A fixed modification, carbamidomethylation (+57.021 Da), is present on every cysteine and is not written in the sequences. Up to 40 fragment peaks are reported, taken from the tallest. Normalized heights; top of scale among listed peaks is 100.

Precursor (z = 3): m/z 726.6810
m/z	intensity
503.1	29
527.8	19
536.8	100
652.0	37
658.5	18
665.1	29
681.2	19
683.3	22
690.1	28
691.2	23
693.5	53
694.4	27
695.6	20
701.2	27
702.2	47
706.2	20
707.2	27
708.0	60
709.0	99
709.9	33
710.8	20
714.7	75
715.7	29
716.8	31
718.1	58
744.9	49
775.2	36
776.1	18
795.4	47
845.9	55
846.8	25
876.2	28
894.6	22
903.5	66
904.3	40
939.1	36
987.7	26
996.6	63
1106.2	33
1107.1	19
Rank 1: DADADTTSNSKPVTGSQSQLR [confident, 99%]
Monoisotopic mass: 2177.0196 Da; Matched intensity: 51%; Backbone bonds with an ion: 11 of 20; Residues the ladder does not order: D1-A2, S8-K11, P12-V13, S16-Q17, S18-R21
Peak labels:
503.1	29	y4
527.8	19	?
536.8	100	y10²⁺
652.0	37	b13²⁺
658.5	18	?
665.1	29	?
681.2	19	?
683.3	22	?
690.1	28	b7
691.2	23	?
693.5	53	?
694.4	27	?
695.6	20	?
701.2	27	y13²⁺ or y6-NH3
702.2	47	b14²⁺
706.2	20	?
707.2	27	?
708.0	60	?
709.0	99	?
709.9	33	?
710.8	20	?
714.7	75	?
715.7	29	?
716.8	31	?
718.1	58	y6
744.9	49	y14²⁺
775.2	36	y7
776.1	18	y7 iso1
795.4	47	y15²⁺
845.9	55	y16²⁺
846.8	25	?
876.2	28	y8
894.6	22	?
903.5	66	y17²⁺
904.3	40	?
939.1	36	y18²⁺
987.7	26	?
996.6	63	y19²⁺
1106.2	33	b11
1107.1	19	b11 iso1

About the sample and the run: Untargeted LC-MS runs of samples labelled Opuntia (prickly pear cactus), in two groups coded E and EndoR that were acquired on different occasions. The enzyme used for digestion was trypsin. Fragmentation method: CID. Low-resolution MS/MS; allow 0.5 m/z on fragment masses.